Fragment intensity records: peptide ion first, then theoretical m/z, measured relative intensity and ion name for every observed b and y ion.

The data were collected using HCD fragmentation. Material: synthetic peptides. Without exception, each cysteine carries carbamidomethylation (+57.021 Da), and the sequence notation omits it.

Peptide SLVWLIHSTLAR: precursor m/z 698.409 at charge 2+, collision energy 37
175.119	31	y1
201.123	95	b2
246.156	2	y2
300.192	36	b3
342.693	26	y6++
359.240	5	y3
399.235	21	y7++
455.777	7	y8++
460.288	11	y4
486.271	27	b4
547.320	55	y5
548.817	17	y9++
598.351	4	y10++
599.355	9	b5
684.379	100	y6
797.463	96	y7
910.547	68	y8
1096.626	68	y9
1195.695	14	y10

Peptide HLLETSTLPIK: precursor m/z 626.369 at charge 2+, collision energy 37
147.113	38	y1
251.150	100	b2
260.197	15	y2
297.666	1	b5++
341.182	1	b6++
357.250	100	y3
364.234	13	b3
391.706	1	b7++
470.334	10	y4
493.277	11	b4
496.774	1	b9++
571.381	3	y5
594.325	7	b5
658.413	3	y6
681.357	4	b6
759.461	6	y7
782.404	11	b7
888.504	6	y8
895.488	8	b8
992.541	1	b9
1001.588	15	y9
1105.625	1	b10
1114.672	5	y10

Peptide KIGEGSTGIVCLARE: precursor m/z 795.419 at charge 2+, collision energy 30
148.060	5	y1
242.186	34	b2
299.208	11	b3
304.162	10	y2
375.199	18	y3
422.232	1	b9++
428.250	21	b4
485.272	7	b5
488.283	14	y4
551.782	1	b11++
572.304	9	b6
648.313	42	y5
673.352	10	b7
674.830	6	y13++
721.893	22	b14++
730.373	7	b8
731.372	28	y14++
747.382	49	y6
843.457	11	b9
860.466	12	y7
917.487	45	y8
942.525	10	b10
1018.535	33	y9
1102.556	4	b11
1105.567	22	y10
1162.589	67	y11
1215.640	7	b12
1286.677	3	b13
1291.631	13	y12
1348.653	100	y13
1461.737	12	y14

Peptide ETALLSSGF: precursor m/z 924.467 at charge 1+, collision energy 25
166.086	3	y1
223.108	4	y2
302.135	37	b3
310.140	14	y3
415.219	100	b4
528.303	85	b5
615.335	28	b6
623.340	21	y6
694.377	8	y7
759.388	14	b8

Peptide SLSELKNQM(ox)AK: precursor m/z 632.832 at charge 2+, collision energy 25
147.113	13	y1
201.123	27	b2
218.150	9	y2
288.155	9	b3
365.185	6	y3
368.195	1	y6++
417.198	16	b4
424.737	6	y7++
450.743	1	b8++
489.258	10	y8++
493.244	5	y4
524.261	7	b9++
530.282	13	b5
532.774	100	y9++
559.779	2	b10++
589.316	9	y10++
607.287	38	y5
658.377	4	b6
735.382	34	y6
772.420	4	b7
848.466	18	y7
900.479	3	b8
977.508	8	y8
1047.514	7	b9
1064.541	25	y9
1118.551	6	b10

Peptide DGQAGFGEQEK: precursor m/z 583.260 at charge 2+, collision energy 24
147.113	11	y1
173.056	13	b2
276.155	5	y2
301.114	62	b3
372.151	31	b4
404.214	5	y3
429.173	8	b5
497.235	13	y9++
533.257	7	y4
576.241	11	b6
590.278	51	y5
737.346	27	y6
794.368	100	y7
865.405	89	y8